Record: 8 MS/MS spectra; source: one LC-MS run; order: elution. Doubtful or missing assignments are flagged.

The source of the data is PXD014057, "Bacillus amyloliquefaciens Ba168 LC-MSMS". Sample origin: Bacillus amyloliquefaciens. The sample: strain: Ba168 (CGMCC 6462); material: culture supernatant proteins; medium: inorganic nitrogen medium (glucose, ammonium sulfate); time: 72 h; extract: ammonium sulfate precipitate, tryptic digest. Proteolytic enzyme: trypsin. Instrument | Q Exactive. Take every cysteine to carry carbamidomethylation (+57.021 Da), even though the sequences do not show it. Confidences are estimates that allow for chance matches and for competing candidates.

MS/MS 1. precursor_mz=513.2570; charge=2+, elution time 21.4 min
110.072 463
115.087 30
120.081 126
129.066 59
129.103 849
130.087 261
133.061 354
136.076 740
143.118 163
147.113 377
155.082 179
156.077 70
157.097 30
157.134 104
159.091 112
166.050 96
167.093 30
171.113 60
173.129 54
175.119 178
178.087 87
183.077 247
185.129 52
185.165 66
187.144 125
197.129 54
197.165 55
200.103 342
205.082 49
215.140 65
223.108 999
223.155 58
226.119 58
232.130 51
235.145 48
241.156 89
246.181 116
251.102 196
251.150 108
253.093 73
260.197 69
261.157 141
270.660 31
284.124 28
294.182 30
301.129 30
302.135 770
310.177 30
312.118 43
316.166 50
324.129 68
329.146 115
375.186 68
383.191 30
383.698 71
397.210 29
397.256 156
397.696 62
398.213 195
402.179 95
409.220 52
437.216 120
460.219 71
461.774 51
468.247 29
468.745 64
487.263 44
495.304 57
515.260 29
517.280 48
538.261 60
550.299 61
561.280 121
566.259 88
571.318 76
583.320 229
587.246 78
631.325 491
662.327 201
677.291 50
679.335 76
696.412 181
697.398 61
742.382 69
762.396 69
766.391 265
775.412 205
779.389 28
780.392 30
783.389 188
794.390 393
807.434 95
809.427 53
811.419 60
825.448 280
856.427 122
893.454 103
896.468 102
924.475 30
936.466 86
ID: SYLTYHNK 90%
Ion assignments: 147.113 = y1 | 261.157 = y2 | 398.213 = y3 | 561.280 = y4 | 662.327 = y5 | 775.412 = y6 | 251.102 = b2 | 129.103 = y1-H2O | 130.087 = y1-NH3 | 223.108 = a2 | 402.179 = int TYH | 515.260 = int LTYH | 110.072 = immonium H | 136.076 = immonium Y

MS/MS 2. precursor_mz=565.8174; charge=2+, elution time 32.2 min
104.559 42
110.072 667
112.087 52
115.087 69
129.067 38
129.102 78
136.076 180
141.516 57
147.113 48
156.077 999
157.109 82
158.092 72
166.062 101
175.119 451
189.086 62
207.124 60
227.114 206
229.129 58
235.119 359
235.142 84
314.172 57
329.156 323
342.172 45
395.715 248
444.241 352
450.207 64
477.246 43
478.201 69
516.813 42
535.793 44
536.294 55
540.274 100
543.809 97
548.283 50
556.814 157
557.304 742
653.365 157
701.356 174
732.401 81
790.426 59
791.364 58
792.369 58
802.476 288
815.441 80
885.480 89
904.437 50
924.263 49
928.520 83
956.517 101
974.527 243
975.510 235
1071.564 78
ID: RGDTLSAIAAR 85%
Ion assignments: 175.119 = y1 | 802.476 = y8 | 974.527 = y10 | 329.156 = b3 | 701.356 = b7 | 885.480 = b9 | 956.517 = b10 | 157.109 = y1-H2O | 158.092 = y1-NH3 | 229.129 = y2-NH3 | 928.520 = a10 | 556.814 = prec-H2O 2+ | 557.304 = prec-NH3 2+ | 112.087 = immonium R-NH3

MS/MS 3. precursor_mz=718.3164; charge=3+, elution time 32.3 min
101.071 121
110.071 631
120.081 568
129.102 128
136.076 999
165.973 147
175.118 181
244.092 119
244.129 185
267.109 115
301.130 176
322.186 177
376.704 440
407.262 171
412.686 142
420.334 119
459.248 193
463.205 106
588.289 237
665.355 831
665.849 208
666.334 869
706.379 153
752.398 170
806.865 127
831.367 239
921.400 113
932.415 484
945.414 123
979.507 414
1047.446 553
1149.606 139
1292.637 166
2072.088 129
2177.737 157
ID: QAVYHENTYDTNEEHFR 90%
Ion assignments: 175.118 = y1 | 322.186 = y2 | 459.248 = y3 | 588.289 = y4 | 831.367 = y6 | 932.415 = y7 | 1047.446 = y8 | 412.686 = b7-H2O 2+ | 463.205 = b8-H2O 2+ | 101.071 = a1 | 244.092 = int EN | 267.109 = int HE | 301.130 = int YH | 110.071 = immonium H | 120.081 = immonium F | 136.076 = immonium Y

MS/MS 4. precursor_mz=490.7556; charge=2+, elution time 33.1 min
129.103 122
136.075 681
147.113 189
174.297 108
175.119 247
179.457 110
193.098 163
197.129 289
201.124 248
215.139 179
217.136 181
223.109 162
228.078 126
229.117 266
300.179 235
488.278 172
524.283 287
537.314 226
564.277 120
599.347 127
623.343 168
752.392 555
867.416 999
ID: IDEVSYVR 95%
Ion assignments: 175.119 = y1 | 524.283 = y4 | 623.343 = y5 | 752.392 = y6 | 867.416 = y7 | 229.117 = b2 | 201.124 = a2 | 136.075 = immonium Y

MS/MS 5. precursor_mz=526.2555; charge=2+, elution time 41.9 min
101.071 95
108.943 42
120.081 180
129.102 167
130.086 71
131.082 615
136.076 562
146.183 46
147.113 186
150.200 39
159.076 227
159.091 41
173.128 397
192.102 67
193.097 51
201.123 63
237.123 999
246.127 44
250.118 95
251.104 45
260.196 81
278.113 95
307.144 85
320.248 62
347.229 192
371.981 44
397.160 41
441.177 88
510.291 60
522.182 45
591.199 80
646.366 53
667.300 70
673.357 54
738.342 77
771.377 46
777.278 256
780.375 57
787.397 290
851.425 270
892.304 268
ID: TYNYYSLK 90%
Ion assignments: 147.113 = y1 | 260.196 = y2 | 347.229 = y3 | 510.291 = y4 | 673.357 = y5 | 787.397 = y6 | 129.102 = y1-H2O | 130.086 = y1-NH3 | 237.123 = a2 | 441.177 = int YNY | 136.076 = immonium Y

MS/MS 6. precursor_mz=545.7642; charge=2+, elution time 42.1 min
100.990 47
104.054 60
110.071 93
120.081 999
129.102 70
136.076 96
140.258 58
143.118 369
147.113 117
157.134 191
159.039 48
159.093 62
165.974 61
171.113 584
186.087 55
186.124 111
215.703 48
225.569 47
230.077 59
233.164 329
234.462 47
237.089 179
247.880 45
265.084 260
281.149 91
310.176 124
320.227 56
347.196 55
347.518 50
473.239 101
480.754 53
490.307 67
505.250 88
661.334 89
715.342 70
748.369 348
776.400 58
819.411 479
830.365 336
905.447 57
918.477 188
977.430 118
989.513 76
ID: LFDGGQYYK 95%
Ion assignments: 147.113 = y1 | 310.176 = y2 | 473.239 = y3 | 715.342 = y6 | 830.365 = y7 | 977.430 = y8 | 129.102 = y1-H2O | 233.164 = a2 | 230.077 = int DGG | 120.081 = immonium F | 136.076 = immonium Y

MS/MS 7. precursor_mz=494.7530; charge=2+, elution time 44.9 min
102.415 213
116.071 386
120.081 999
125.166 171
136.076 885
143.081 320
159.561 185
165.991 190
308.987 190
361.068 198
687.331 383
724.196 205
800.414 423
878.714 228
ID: STLYETFK 70%
Ion assignments: 687.331 = y5 | 800.414 = y6 | 120.081 = immonium F | 136.076 = immonium Y

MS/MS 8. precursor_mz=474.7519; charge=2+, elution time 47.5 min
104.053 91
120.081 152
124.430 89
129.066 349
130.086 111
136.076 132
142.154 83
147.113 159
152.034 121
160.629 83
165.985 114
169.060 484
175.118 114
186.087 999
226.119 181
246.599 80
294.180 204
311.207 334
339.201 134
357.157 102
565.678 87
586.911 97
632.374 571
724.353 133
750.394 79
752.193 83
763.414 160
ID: GQMPAGIFK 85%
Ion assignments: 147.113 = y1 | 294.180 = y2 | 632.374 = y6 | 763.414 = y7 | 186.087 = b2 | 130.086 = y1-NH3 | 169.060 = b2-NH3 | 129.066 = int AG | 226.119 = int PAG | 339.201 = int PAGI | 357.157 = int QMP | 104.053 = immonium M | 120.081 = immonium F